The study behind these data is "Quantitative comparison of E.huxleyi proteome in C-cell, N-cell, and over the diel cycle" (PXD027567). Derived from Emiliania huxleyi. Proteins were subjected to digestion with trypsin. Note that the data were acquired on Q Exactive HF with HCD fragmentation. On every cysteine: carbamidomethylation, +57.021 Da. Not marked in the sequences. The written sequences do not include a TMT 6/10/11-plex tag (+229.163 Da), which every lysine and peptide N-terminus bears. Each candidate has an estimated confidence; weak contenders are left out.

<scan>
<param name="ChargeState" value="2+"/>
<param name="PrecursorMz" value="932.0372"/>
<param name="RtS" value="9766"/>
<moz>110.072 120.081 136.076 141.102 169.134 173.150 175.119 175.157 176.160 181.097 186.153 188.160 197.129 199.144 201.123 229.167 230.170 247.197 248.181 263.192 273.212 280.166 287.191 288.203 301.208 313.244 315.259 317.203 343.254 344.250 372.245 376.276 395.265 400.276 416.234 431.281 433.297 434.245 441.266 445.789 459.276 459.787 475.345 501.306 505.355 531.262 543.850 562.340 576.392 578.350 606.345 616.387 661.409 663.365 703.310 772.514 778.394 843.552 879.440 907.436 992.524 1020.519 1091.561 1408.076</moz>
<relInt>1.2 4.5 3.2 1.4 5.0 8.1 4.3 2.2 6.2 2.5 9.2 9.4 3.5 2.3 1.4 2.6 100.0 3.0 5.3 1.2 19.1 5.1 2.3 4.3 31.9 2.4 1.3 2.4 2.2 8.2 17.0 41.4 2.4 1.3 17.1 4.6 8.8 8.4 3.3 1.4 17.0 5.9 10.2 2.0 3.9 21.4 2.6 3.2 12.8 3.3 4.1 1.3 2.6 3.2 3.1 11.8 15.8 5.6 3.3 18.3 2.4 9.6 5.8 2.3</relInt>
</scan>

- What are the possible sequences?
  AASFGDEIAPVTVK
Reliability: confident

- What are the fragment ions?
  376.276 y1, 475.345 y2, 576.392 y3, 772.514 y5, 843.552 y6, 301.208 b1, 372.245 b2, 459.276 b3, 606.345 b4, 663.365 b5, 778.394 b6, 907.436 b7, 1020.519 b8, 1091.561 b9, 441.266 b3-H2O, 273.212 a1, 344.250 a2, 431.281 a3, 578.350 a4, 879.440 a7, 992.524 a8, 169.134 internal PV-CO, 197.129 internal PV, 201.123 internal VT, 120.081 imm. F, 230.170 tag ion